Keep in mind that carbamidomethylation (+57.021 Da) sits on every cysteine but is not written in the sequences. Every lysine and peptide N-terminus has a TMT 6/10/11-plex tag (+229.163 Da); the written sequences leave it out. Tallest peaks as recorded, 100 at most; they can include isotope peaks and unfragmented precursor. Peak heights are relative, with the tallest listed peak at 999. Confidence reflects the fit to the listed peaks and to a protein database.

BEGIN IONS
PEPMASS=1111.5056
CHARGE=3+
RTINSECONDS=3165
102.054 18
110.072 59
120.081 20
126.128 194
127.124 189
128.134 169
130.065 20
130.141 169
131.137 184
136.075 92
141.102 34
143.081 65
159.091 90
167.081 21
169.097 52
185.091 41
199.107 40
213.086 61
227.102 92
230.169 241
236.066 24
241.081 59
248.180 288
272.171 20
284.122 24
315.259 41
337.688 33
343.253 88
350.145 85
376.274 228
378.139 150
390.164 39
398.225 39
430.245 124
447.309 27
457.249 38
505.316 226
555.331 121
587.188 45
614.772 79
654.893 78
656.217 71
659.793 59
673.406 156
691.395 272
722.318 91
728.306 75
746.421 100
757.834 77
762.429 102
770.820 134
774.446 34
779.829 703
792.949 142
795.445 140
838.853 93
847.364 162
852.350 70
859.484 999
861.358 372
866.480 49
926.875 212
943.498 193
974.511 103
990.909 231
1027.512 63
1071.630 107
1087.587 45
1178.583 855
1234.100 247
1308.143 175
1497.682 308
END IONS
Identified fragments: y1 +K (376.274) | y2 +E (505.316) | y3 +W (691.395) | y4 +A (762.429) | y5 +P (859.484) | y5++ (430.245) | y6 +D (974.511) | y7 +L (1087.587) | y11++ (792.949) | y13++ +WD (943.498) | y17++ (1178.583) | y3-NH3++ (337.688) | y18-NH3++ (1234.100) | internal PA-CO (141.102) | internal PA (169.097) | internal DP-CO (185.091) | internal PE-CO (199.107) | internal DP (213.086) | internal PE (227.102) | internal DPA (284.122) | E immonium (102.054) | Y immonium (136.075) | W immonium (159.091) | whole tag (230.169) | reporter ion (126.128) | reporter ion (127.124) | reporter ion (128.134) | reporter ion (130.141) | reporter ion (131.137)
Putative peptide: NDY[Phospho]M[Oxidation]QPEEDWDRDLLLDPAWEK
Match probability: 90%
PTMs: phosphorylation on Y3 and oxidation on M4; Theoretical neutral mass: 3331.5150 Da; Explained intensity: 52%; Taxon: Homo sapiens; Observed mass: 3331.495 Da; Residues the ladder does not order: N1-Q5, P6-D9, W10-D11, R12-L15

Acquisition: Source organism: Homo sapiens. The study compares two structurally related multi-kinase inhibitors, foretinib and cabozantinib, in lung cancer cells to explain their different anticancer activity. This dataset holds IMAC phosphoproteomics of H1155 cells treated with either drug or DMSO in duplicate, with all six samples combined in one TMT 6-plex pool and split into fractions. The sample: strain: NCI-H1155; material: cells; health: lung cancer cell line; dose: 1 µM; time: 3 h; extract: IMAC phosphopeptide enrichment; tmt channels: DMSO vehicle, foretinib, cabozantinib (duplicates each). The sample was digested using trypsin. Instrument for these spectra: Q Exactive.